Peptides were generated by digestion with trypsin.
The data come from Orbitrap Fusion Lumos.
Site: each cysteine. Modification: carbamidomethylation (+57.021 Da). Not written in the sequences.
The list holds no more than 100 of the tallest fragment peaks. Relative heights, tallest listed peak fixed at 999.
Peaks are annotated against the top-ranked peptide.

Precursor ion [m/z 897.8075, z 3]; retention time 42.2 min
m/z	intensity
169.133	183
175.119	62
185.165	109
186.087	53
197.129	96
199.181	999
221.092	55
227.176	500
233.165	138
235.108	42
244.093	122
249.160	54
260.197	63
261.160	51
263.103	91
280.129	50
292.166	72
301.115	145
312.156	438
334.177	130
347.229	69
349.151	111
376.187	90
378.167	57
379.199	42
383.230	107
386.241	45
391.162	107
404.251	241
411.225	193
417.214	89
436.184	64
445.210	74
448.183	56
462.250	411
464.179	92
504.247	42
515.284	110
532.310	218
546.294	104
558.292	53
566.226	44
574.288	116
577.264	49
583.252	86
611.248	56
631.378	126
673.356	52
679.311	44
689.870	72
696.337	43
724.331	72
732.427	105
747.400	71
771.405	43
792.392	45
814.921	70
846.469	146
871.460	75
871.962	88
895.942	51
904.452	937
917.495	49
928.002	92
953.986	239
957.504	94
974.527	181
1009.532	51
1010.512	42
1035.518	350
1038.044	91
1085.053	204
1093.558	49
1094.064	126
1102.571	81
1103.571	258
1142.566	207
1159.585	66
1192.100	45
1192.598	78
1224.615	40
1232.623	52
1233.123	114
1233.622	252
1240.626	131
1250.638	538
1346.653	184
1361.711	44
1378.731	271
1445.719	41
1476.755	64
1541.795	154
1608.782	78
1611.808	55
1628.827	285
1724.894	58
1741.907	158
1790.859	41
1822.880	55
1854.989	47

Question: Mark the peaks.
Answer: y2 260.20, y3 347.23, y4 404.25, y5 532.31, y6 631.38, y7 732.43, y8 846.47, y9 974.53, y10 1103.57, y11 1250.64, y12 1378.73, y12++ 689.87, y13 1541.80, y13++ 771.41, y14 1628.83, y14++ 814.92, y15 1741.91, y15++ 871.46, y16 1854.99, y16++ 928.00, y17++ 1009.53, y18++ 1038.04, y20++ 1159.59, y21++ 1233.12, b2 227.18, y4-H2O 386.24, y5-NH3 515.28, y9-NH3 957.50, y11-H2O 1232.62, y11-NH3 1233.62, y12-NH3 1361.71, y14-NH3 1611.81, y15-NH3 1724.89, y19-NH3++ 1093.56, y21-NH3++ 1224.62, a2 199.18, int. QG 186.09, int. GY 221.09, int. LF-CO 233.17, int. FD-CO 235.11, int. DQ 244.09, int. LF 261.16, int. FD 263.10, int. YK 292.17, int. DQG 301.12, int. GYI 334.18, int. QGY 349.15, int. LFD 376.19, int. SYK 379.20, int. FDQ 391.16, int. FDQG 448.18, int. DQGY 464.18, int. LFDQ 504.25, y15++ M+1 871.96, y19-NH3++ M+1 1094.06

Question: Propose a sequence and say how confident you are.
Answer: ILFDQGYILSYKFEQNTVQGSIK (confidence 99%)